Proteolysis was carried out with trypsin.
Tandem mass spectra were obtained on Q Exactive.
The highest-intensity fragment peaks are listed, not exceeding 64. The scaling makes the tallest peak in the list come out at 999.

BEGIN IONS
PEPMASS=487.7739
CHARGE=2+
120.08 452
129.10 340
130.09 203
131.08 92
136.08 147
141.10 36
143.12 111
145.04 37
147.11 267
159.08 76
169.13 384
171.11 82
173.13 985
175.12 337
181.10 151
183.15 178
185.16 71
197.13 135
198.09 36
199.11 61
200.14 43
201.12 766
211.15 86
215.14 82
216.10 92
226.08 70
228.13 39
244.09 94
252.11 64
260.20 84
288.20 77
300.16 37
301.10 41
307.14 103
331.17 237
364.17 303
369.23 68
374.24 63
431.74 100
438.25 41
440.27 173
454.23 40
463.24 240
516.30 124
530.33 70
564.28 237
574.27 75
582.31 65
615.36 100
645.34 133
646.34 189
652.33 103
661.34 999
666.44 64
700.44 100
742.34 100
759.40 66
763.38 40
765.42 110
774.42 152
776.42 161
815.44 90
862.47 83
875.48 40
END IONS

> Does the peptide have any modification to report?
Modified: yes (carbamidomethylation on C8).

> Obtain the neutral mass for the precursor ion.
By the relation M = (m/z − 1.00728) × 2, M is 973.533 Da.

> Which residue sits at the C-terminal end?
Lysine (K)

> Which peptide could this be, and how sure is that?
SLLPTVGC[Carbamidomethyl]K
Posterior probability: 0.99

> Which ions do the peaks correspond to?
147.11 [y1] | 307.14 [y2] | 364.17 [y3] | 463.24 [y4] | 564.28 [y5] | 661.34 [y6] | 331.17 [y6^2] | 774.42 [y7] | 201.12 [b2] | 129.10 [y1-18] | 130.09 [y1-17] | 173.13 [a2] | 171.11 [internal PT-28] | 181.10 [internal PT-18] | 183.15 [internal LP-28] | 199.11 [internal PT] | 211.15 [internal LP]

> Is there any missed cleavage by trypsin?
None were missed.

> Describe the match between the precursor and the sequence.
The computed m/z is 487.7706; the error is therefore +6.8 ppm.